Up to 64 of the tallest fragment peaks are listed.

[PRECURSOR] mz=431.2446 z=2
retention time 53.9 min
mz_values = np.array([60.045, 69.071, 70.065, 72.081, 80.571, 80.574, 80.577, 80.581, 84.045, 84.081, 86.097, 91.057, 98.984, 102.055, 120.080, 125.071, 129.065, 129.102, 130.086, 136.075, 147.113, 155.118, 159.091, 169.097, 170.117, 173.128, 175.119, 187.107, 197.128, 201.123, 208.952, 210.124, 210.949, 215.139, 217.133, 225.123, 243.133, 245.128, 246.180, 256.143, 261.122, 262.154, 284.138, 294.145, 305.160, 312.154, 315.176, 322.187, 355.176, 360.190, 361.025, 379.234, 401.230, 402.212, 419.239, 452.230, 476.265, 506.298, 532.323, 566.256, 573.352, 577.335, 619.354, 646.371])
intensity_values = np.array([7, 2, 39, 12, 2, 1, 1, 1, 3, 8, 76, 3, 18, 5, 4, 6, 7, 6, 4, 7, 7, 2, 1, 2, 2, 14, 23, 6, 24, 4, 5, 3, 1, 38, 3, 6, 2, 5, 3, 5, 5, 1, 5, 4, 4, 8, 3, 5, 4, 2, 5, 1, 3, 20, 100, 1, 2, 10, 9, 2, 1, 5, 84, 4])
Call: EISLPFR
Estimated probability: 99%
Error: -1.1 ppm
Matched intensity: 70%
Bonds covered: 5 of 6
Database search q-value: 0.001
Peak identities:
mz,ion
60.045,imm. S
70.065,imm. P
84.045,imm. E-H2O
86.097,imm. L/I
102.055,a1
120.080,imm. F
173.128,int(IS-CO)
175.119,y1
201.123,int(IS)
215.139,a2
217.133,int(PF-CO)
225.123,b2-H2O
243.133,b2
245.128,int(PF)
305.160,y2-NH3
312.154,b3-H2O
322.187,y2
401.230,y3-H2O
402.212,y3-NH3
419.239,y3
532.323,y4
619.354,y5

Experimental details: Organism of origin: Schistosoma mansoni. The sample: material: esophageal fragment of adult worm; time: adult, 45 days after mouse infection. The protease here was trypsin. Note that the instrument was Q Exactive HF.